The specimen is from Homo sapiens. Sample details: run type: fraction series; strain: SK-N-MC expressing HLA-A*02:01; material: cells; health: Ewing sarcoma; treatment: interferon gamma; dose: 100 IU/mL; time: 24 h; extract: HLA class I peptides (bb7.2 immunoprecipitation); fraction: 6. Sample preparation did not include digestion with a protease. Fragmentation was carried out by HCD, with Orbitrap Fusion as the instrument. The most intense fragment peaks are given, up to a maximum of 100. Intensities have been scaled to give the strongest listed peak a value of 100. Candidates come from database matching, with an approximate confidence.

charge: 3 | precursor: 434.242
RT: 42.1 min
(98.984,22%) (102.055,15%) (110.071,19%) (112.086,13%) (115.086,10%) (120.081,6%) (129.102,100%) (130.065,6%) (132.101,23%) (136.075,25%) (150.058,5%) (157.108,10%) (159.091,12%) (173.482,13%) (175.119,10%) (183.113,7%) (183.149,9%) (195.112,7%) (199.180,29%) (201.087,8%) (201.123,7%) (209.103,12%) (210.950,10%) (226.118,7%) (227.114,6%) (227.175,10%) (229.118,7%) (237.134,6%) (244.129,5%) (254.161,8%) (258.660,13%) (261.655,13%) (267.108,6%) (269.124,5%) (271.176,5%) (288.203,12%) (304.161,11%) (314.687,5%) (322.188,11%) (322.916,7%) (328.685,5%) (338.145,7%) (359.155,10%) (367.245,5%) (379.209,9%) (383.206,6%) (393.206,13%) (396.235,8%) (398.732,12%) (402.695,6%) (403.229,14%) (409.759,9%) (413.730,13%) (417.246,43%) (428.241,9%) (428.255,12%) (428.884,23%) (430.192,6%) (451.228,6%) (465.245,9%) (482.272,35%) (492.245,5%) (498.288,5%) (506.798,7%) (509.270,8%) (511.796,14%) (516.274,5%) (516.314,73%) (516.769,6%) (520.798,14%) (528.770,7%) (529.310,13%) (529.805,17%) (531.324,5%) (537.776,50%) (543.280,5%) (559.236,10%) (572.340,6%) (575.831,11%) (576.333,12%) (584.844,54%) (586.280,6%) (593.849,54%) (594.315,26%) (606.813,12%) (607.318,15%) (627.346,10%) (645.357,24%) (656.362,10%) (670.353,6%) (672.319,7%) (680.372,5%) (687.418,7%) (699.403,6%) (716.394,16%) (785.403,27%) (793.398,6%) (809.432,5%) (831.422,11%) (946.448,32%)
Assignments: immonium E = 102.055, immonium R-NH3 = 112.086, y1 = 132.101, a2 = 199.180, b2 = 227.175, y4++ = 258.660, y2-NH3 = 271.176, y2 = 288.203, b6++ = 328.685, internal KDD = 359.155, b7++ = 393.206, y3 = 417.246, parent-H2O+++ = 428.241, internal KDDA = 430.192, y4 = 516.314, y9-H2O++ = 528.770, y9++ = 537.776, y10++ = 594.315, y5-H2O = 627.346, y5 = 645.357, b6 = 656.362, y6 = 716.394, b7 = 785.403, y7 = 831.422, y8 = 946.448
Top hit: IIKDDAEVERL
Est. probability: 0.99
Modifications: none
Formula: C56H97N15O20
Monoisotopic mass: 1299.7034 Da
Bonds covered: 10 of 10
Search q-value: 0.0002
Stretches of unproven order: none